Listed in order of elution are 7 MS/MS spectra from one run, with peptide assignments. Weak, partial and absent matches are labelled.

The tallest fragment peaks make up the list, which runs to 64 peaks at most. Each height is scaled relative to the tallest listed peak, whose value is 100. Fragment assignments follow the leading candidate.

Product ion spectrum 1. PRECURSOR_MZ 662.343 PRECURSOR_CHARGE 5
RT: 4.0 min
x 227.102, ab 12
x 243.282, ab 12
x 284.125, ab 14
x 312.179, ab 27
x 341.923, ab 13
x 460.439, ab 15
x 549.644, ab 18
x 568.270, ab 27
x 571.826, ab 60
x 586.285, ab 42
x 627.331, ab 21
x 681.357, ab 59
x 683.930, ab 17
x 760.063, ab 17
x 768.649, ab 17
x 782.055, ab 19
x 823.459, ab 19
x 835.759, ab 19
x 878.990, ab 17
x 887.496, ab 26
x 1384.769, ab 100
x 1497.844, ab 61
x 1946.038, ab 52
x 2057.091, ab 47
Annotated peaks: none
Match: unknown

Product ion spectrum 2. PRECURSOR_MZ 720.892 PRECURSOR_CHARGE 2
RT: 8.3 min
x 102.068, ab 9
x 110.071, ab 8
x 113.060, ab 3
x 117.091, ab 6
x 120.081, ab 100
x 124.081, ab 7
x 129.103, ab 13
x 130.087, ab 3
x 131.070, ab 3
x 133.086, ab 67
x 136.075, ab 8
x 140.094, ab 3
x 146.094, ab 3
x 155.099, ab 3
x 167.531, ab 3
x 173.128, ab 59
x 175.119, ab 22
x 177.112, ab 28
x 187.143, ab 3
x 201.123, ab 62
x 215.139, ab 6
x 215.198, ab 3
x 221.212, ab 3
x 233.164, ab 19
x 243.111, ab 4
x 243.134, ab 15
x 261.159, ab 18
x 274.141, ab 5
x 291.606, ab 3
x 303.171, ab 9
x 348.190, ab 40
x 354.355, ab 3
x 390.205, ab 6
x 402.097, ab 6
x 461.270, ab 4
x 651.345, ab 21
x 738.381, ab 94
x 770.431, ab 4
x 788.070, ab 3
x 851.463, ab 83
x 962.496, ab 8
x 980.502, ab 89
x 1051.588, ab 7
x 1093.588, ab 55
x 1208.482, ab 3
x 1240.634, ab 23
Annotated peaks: 175.119 -> y1 | 651.345 -> y5 | 738.381 -> y6 | 851.463 -> y7 | 980.502 -> y8 | 1093.588 -> y9 | 201.123 -> b2 | 348.190 -> b3 | 461.270 -> b4 | 962.496 -> y8-H2O | 173.128 -> a2 | 215.139 -> int(LQ(+0.98)-CO) | 233.164 -> int(LF-CO) | 243.134 -> int(LQ(+0.98)) | 261.159 -> int(LF) | 390.205 -> int(FLQ(+0.98)) | 120.081 -> immonium F
Match: SLFLQ(+0.98)LSSFLER
Match probability: 99%
Mods: deamidation on Q5 | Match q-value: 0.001

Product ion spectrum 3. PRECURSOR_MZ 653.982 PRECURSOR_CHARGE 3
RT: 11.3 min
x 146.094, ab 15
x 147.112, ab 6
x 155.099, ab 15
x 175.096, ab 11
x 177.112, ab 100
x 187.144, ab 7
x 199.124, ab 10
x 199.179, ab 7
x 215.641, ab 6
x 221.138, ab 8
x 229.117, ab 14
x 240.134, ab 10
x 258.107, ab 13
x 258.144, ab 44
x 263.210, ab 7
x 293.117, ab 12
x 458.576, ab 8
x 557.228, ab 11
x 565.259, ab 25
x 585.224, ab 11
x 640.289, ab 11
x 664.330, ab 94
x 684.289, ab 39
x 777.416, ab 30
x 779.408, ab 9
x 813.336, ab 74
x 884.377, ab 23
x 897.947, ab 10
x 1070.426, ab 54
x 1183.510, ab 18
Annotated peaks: 147.112 -> y1 | 565.259 -> y5 | 664.330 -> y6 | 777.416 -> y7 | 585.224 -> b4 | 293.117 -> b4(2+) | 684.289 -> b5 | 813.336 -> b6 | 884.377 -> b7 | 1070.426 -> b9 | 1183.510 -> b10 | 258.144 -> y2-H2O | 557.228 -> a4 | 229.117 -> int(VE) | 258.107 -> int(AAD)
Match: (+57.02)-HM(+15.99)GWVEAADLIVSAMEK
Match probability: 55%
Other candidates: H(+57.02)M(+15.99)GWVEAADLIVSAMEK - 20%
The fragments leave the site open.

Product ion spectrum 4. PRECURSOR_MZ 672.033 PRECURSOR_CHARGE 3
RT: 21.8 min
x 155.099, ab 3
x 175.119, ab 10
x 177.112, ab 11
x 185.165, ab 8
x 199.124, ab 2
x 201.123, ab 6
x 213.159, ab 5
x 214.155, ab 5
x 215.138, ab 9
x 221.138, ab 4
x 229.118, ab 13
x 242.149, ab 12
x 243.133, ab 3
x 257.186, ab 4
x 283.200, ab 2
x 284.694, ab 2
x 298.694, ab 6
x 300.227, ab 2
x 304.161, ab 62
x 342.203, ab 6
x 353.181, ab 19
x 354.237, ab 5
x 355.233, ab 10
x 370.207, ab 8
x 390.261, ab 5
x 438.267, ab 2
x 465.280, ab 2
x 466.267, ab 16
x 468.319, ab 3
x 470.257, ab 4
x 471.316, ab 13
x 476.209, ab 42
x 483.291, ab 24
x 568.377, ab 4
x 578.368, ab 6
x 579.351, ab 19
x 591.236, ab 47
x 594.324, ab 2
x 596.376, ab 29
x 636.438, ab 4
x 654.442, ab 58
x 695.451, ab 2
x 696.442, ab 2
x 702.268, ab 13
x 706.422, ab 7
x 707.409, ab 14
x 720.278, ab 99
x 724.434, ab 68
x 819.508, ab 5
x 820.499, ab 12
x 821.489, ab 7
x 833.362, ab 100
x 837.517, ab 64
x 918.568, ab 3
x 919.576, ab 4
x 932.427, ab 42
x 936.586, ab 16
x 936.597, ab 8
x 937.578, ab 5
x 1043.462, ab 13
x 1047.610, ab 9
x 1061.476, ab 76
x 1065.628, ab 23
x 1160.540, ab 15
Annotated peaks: none
Match: unknown

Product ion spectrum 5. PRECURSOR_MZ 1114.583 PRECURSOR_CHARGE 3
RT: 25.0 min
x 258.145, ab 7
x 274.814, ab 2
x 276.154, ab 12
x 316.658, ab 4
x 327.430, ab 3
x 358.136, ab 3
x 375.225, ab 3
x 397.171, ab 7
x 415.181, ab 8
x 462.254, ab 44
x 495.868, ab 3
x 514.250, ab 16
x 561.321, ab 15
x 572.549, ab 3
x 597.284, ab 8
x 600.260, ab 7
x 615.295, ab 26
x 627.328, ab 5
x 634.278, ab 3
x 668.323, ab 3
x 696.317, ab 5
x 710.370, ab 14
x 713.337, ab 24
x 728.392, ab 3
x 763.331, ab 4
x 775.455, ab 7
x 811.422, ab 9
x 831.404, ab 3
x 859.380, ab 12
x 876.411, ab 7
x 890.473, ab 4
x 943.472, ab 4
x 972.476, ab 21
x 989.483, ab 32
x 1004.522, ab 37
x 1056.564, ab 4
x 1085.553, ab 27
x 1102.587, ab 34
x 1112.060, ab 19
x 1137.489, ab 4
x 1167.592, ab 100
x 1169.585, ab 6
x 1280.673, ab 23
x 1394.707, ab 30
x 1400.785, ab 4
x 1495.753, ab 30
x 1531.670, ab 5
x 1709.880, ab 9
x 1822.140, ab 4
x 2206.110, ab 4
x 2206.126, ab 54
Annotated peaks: 276.154 -> y2 | 375.225 -> y3 | 462.254 -> y4 | 600.260 -> b5 | 713.337 -> b6 | 876.411 -> b7 | 989.483 -> b8 | 1102.587 -> b9 | 258.145 -> y2-H2O | 696.317 -> b6-NH3 | 859.380 -> b7-NH3 | 972.476 -> b8-NH3 | 1085.553 -> b9-NH3 | 358.136 -> int(NEN) | 415.181 -> int(PTSE) | 514.250 -> int(PTSEV) | 615.295 -> int(PTSEVT)
Match: IENENLYLIPTSEVTLTNLYNDTIISVEK selected as M+3
Match probability: 85%
Mods: none | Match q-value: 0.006 | Organism: Helicobacter pylori

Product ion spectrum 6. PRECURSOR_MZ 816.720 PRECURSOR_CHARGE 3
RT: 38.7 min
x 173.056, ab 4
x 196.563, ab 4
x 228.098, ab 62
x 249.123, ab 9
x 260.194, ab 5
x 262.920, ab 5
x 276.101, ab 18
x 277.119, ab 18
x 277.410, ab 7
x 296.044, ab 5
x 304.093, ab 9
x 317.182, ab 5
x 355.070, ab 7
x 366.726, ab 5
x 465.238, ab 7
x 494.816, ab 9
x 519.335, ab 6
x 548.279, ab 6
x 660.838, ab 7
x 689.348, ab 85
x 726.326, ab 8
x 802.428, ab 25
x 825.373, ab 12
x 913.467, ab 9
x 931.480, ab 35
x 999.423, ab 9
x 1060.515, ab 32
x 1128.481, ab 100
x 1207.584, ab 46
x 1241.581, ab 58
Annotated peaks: 260.194 -> y2 | 689.348 -> y6 | 802.428 -> y7 | 931.480 -> y8 | 1060.515 -> y9 | 1207.584 -> y10 | 660.838 -> y11(2+) | 173.056 -> b1 | 304.093 -> b2 | 726.326 -> b6 | 999.423 -> b8 | 1128.481 -> b9 | 1241.581 -> b10 | 913.467 -> y8-H2O | 276.101 -> a2 | 249.123 -> int(FE-CO) | 277.119 -> int(FE)
Match: (+57.02)-DMTIAHLC(+57.02)EIFEEINEDALK
Match probability: 40%
Other candidates: D(+57.02)MTIAHLC(+57.02)EIFEEINEDALK - 20%; DMTIAH(+57.02)LC(+57.02)EIFEEINEDALK - 15%; DM(+57.02)TIAHLC(+57.02)EIFEEINEDALK - 5%
The fragments leave the site open.

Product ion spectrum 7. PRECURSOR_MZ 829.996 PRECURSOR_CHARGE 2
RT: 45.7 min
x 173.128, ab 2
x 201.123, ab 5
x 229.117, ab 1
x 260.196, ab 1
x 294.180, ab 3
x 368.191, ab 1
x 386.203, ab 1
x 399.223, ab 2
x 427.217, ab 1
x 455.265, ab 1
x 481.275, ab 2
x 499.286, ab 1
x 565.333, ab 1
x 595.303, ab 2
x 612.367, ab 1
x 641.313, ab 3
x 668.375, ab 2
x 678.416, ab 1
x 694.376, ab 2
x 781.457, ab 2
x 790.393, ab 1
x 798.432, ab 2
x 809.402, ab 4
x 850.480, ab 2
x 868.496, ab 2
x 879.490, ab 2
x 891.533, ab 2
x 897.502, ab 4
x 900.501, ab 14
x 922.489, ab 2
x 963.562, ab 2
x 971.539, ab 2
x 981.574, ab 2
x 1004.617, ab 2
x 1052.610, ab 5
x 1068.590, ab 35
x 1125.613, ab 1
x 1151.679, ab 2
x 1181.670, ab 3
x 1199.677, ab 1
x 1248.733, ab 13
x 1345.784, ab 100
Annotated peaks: 294.180 -> y2 | 565.333 -> y5 | 678.416 -> y6 | 891.533 -> y8 | 1004.617 -> y9 | 1151.679 -> y10 | 1248.733 -> y11 | 1345.784 -> y12 | 201.123 -> b2 | 981.574 -> b9 | 963.562 -> b9-H2O | 173.128 -> a2 | 455.265 -> int(LPPF) | 668.375 -> int(PPFLNV)
Match: SLLPPFLNVLSLAFK
Match probability: 75%

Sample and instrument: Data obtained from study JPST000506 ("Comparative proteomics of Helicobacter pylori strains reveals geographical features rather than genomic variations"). Sample conditions: organism: Helicobacter pylori. Enzymatic digestion was performed using trypsin.